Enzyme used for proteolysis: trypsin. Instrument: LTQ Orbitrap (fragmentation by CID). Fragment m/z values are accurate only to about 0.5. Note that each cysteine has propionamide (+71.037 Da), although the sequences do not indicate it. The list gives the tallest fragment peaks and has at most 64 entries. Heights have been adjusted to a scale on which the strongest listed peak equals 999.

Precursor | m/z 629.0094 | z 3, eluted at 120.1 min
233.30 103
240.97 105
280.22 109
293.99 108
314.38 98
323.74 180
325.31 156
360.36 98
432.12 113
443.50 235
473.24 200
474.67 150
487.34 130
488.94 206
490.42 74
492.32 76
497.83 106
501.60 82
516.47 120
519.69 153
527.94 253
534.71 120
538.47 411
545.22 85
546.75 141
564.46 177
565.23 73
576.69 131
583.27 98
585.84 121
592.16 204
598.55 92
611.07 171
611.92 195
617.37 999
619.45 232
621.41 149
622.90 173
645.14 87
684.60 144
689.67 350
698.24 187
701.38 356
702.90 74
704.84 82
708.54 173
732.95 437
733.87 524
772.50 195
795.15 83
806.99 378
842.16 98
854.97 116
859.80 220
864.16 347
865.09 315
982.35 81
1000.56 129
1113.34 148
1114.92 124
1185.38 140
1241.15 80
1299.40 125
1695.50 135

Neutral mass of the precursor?
With 1.00728 as the proton mass, (m/z − 1.00728) × 3 = 1884.006 Da.

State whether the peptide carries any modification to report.
No modifications to list.

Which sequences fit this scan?
GTDFSHILEIADLLKGR (99%)

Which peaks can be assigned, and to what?
y3: 360.36
y4: 473.24
y5++: 293.99
y6: 701.38
y7: 772.50
y8++: 443.50
y10++: 564.46
y12++: 689.67
y13++: 732.95
y13+++: 488.94
y14+++: 538.47
y15++: 864.16
b6: 645.14
b9: 1000.56
b10: 1113.34
b12: 1299.40
y11-H2O++: 611.92
y15-H2O++: 854.97
b5-H2O: 490.42
b9-H2O: 982.35

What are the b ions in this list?
b6, b9, b10 and b12.

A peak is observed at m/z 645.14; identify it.
Identity of m/z 645.14: b6 - the first 6 residues (GTDFSH), charge 1+.

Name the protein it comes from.
Methylenetetrahydrofolate reductase (CPZ25_011925, A0A4P9C984), residues 29 to 45.

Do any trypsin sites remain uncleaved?
1, namely after K15.